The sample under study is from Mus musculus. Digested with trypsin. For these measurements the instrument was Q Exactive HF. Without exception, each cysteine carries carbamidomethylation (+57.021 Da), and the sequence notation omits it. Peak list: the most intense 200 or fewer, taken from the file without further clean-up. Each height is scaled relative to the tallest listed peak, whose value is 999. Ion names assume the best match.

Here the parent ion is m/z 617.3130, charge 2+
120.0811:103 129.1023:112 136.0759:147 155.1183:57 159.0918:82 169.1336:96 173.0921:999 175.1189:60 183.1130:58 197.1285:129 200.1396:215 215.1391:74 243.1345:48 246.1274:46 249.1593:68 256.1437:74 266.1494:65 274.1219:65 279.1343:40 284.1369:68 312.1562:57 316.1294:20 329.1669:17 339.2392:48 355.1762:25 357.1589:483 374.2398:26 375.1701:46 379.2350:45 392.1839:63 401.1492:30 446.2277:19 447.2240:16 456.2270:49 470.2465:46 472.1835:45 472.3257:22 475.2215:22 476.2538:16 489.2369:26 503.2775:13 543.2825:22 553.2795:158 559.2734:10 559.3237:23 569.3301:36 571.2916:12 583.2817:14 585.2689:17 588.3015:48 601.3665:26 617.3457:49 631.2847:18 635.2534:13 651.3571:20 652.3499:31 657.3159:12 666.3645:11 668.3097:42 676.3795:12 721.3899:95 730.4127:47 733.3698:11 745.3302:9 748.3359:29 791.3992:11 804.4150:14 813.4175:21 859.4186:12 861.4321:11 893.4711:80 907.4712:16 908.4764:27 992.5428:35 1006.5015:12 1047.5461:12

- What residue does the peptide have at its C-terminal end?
  That is glycine (G).

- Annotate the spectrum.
  173.0921	y2
357.1589	internal PVC
136.0759	immonium Y
249.1593	a2
392.1839	b3
312.1562	internal DPV
588.3015	b5
375.1701	internal CLT
470.2465	internal PVCL
748.3359	b6
489.2369	b4
475.2215	internal YDPV
571.2916	internal PVCLT
861.4321	b7

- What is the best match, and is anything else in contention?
  1. IYDPVCLTVPG - 0.98

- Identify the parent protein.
  Peroxisomal targeting signal 2 receptor (Pex7, P97865), residues 308 to 318.